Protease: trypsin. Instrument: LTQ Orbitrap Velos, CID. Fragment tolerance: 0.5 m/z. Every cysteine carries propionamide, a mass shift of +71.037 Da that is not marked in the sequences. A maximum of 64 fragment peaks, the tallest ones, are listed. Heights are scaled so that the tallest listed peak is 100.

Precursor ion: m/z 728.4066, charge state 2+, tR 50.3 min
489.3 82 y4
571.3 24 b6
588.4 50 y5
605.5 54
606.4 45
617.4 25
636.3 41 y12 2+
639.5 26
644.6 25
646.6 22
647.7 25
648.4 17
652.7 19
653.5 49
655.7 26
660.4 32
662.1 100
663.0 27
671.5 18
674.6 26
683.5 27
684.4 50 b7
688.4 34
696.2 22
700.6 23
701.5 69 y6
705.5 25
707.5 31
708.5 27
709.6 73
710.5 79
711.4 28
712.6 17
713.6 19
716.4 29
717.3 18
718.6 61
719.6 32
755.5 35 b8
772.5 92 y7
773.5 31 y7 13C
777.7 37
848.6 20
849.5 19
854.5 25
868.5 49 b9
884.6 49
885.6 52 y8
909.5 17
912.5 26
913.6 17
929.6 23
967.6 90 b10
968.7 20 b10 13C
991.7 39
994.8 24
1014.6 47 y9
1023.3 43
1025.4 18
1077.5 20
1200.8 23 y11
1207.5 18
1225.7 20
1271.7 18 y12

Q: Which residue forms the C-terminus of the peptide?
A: Lysine (K)

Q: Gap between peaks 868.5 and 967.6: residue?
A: Observed 99.1, residue mass 99.1, matched to valine (V).

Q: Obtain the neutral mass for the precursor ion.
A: It is 1454.799 Da, since (m/z − 1.00728) × 2 gives that value.

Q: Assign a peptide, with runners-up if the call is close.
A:
1. ALAGEEIAIVNVEK [near certain, 99%]

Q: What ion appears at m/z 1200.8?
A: The peak at m/z 1200.8 is y11: the last 11 residues (GEEIAIVNVEK), charge 1+.